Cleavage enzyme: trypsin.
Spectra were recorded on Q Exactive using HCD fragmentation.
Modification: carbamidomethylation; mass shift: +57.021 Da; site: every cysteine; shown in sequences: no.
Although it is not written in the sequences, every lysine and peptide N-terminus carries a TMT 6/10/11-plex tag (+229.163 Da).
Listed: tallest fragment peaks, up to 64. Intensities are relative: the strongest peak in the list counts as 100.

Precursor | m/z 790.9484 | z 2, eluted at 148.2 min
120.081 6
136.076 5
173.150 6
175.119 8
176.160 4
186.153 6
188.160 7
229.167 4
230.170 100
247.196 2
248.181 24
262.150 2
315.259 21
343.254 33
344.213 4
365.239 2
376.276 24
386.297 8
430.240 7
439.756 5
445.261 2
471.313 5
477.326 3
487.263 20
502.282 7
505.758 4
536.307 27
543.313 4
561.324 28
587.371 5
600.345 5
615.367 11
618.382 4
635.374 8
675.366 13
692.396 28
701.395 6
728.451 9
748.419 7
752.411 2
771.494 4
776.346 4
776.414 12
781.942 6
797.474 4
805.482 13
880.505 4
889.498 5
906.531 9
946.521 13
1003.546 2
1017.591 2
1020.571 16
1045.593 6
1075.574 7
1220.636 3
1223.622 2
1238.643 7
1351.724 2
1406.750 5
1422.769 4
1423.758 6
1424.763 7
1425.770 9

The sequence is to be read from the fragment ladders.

The precursor ion at m/z 790.9484 carries charge 2+, so its neutral mass is 1579.882 Da.

Here is the y series, read from the C-terminus and starting from water plus a proton (19.018):
y1 376.276: +357.258 = K(+229.16)
y2 536.307: +160.031 = C(+57.02)
y3 635.374: +99.067 = V
y4 692.396: +57.022 = G
y5 805.482: +113.086 = L/I
y6 906.531: +101.049 = T
y7 1020.571: +114.040 = N
y? 1238.643: +218.072 = a gap that could be A + M(+15.99), or M + S
From the final y ion to the full peptide (MH+): 342.25 = L/I with the terminal +229.16

b series from the N-terminal end, starting value H+ (1.007):
b1 343.254: +342.247 = L/I with the terminal +229.16
b? 561.324: +218.070 = a gap that could be A + M(+15.99), or M + S
b? 675.366: +114.042 = N
b? 776.414: +101.048 = T
b? 889.498: +113.084 = L/I
b? 946.521: +57.023 = G
b? 1045.593: +99.072 = V
Subtracting water and the last b ion from MH+: 517.29 = a gap that could be C(+57.02) + K(+229.16)

The steps fix L<gap 218.070>NTLGVCK, where a mass stands for residues that they leave open. Any L could be I.

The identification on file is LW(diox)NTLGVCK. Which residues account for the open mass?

W(diox) accounts for the 218.070 gap (calc. 218.069).
Its calculated mass is 1579.880 Da, and the precursor gives 1579.882.

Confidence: 90%
Marked peaks: 230.170 intact tag; 315.259 a1; 343.254 b1; 376.276 y1; 536.307 y2; 543.313 b2-H2O; 561.324 b2; 635.374 y3; 675.366 b3; 692.396 y4; 748.419 a4; 776.414 b4; 781.942 p-H2O++; 805.482 y5; 889.498 b5; 906.531 y6; 946.521 b6; 1003.546 y7-NH3; 1017.591 a7; 1020.571 y7; 1045.593 b7; 1220.636 y8-H2O; 1238.643 y8